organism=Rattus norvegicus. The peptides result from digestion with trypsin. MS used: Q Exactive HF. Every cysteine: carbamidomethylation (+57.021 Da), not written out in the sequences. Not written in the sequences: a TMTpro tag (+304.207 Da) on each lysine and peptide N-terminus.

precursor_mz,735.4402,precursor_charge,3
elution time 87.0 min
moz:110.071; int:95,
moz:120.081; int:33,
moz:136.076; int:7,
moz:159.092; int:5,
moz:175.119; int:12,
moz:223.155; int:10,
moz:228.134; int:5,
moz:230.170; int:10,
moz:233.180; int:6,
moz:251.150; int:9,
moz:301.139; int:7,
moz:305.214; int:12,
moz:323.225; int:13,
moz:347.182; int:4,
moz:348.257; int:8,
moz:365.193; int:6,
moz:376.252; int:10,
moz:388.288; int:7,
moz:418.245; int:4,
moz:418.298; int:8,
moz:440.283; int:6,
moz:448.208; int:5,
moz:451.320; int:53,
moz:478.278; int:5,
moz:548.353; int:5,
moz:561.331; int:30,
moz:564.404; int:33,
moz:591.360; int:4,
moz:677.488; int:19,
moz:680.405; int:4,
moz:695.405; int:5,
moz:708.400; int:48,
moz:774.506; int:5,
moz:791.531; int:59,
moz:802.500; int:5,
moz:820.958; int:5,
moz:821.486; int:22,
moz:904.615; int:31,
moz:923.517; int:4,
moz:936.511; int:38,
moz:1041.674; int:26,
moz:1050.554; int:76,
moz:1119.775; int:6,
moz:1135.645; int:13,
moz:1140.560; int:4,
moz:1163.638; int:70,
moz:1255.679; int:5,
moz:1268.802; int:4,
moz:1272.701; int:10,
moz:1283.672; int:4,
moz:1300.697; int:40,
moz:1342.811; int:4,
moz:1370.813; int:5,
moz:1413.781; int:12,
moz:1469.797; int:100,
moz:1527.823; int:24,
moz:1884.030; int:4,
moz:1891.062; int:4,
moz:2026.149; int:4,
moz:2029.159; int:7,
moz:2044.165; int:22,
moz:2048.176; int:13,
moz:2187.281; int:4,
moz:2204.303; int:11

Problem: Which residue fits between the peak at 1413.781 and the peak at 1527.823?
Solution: Difference 114.042, in line with asparagine (N) (residue mass 114.043).

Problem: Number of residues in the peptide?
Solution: 14 residues.

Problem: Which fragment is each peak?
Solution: 451.320 (y1 +K); 564.404 (y2 +L); 677.488 (y3 +L); 791.531 (y4 +N); 904.615 (y5 +I); 1041.674 (y6 +H); 1268.802 (y8 +NI); 376.252 (b1 +A); 561.331 (b3 +GQ); 708.400 (b4 +F); 821.486 (b5 +L); 936.511 (b6 +D); 1050.554 (b7 +N); 1163.638 (b8 +I); 1300.697 (b9 +H); 1413.781 (b10 +I); 1527.823 (b11 +N); 820.958 (b12(2+) +L); 774.506 (y4-17); 1283.672 (b9-17); 348.257 (a1); 680.405 (a4); 1135.645 (a8); 1272.701 (a9); 2204.303 (precursor); 223.155 (int. IH-28); 228.134 (int. NI); 251.150 (int. IH); 365.193 (int. NIH); 478.278 (int. NIHI); 110.071 (imm H); 120.081 (imm F); 305.214 (cleaved tag)

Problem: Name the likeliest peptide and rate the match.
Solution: AGQFLDNIHINLLK
Estimated confidence: 0.99
Other candidates: none

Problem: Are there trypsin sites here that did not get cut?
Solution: No missed sites.